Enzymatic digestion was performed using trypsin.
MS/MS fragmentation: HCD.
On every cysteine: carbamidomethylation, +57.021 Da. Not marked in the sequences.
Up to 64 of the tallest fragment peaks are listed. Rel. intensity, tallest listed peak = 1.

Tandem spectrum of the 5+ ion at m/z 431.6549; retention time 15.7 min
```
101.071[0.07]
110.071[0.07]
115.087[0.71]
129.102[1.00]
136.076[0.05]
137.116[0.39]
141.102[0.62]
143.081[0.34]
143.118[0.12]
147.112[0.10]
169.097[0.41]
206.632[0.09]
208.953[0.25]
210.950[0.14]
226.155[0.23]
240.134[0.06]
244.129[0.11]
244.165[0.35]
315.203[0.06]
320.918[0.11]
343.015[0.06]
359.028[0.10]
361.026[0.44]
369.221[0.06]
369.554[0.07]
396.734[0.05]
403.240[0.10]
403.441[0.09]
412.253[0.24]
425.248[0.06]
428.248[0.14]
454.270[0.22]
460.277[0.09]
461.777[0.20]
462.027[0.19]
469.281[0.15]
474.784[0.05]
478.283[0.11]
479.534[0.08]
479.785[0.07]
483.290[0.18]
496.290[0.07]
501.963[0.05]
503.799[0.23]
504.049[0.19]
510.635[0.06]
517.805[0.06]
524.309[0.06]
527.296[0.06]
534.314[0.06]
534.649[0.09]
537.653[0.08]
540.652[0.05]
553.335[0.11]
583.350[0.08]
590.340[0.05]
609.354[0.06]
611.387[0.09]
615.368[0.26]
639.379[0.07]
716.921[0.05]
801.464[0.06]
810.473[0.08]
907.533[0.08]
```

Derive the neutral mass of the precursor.
By the relation M = (m/z − 1.00728) × 5, M is 2153.238 Da.

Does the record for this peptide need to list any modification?
Modifications to report: none.

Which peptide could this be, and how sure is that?
AAPAPKAQKGQKAPAQKAPAPK (prob. 99%)

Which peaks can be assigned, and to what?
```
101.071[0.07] Imm-Q
110.071[0.07] ?
115.087[0.71] a2
129.102[1.00] y1-H2O
136.076[0.05] ?
137.116[0.39] ?
141.102[0.62] ?
143.081[0.34] b2
143.118[0.12] ?
147.112[0.10] y1
169.097[0.41] ?
206.632[0.09] y4^2
208.953[0.25] ?
210.950[0.14] ?
226.155[0.23] y2-H2O
240.134[0.06] b3
244.129[0.11] ?
244.165[0.35] y2
315.203[0.06] y3
320.918[0.11] ?
343.015[0.06] ?
359.028[0.10] ?
361.026[0.44] ?
369.221[0.06] ?
369.554[0.07] y11^3
396.734[0.05] ?
403.240[0.10] y20^5
403.441[0.09] y20^5 M+1
412.253[0.24] y4
425.248[0.06] int PKAQ
428.248[0.14] precursor-NH3^5
454.270[0.22] y9^2
460.277[0.09] ?
461.777[0.20] ?
462.027[0.19] ?
469.281[0.15] ?
474.784[0.05] ?
478.283[0.11] ?
479.534[0.08] ?
479.785[0.07] ?
483.290[0.18] y5
496.290[0.07] int PAQKA
501.963[0.05] ?
503.799[0.23] ?
504.049[0.19] ?
510.635[0.06] ?
517.805[0.06] ?
524.309[0.06] ?
527.296[0.06] ?
534.314[0.06] ?
534.649[0.09] ?
537.653[0.08] ?
540.652[0.05] ?
553.335[0.11] ?
583.350[0.08] ?
590.340[0.05] ?
609.354[0.06] y12-NH3^2
611.387[0.09] y6
615.368[0.26] y18^3
639.379[0.07] ?
716.921[0.05] ?
801.464[0.06] y16-NH3^2
810.473[0.08] y8
907.533[0.08] y9
```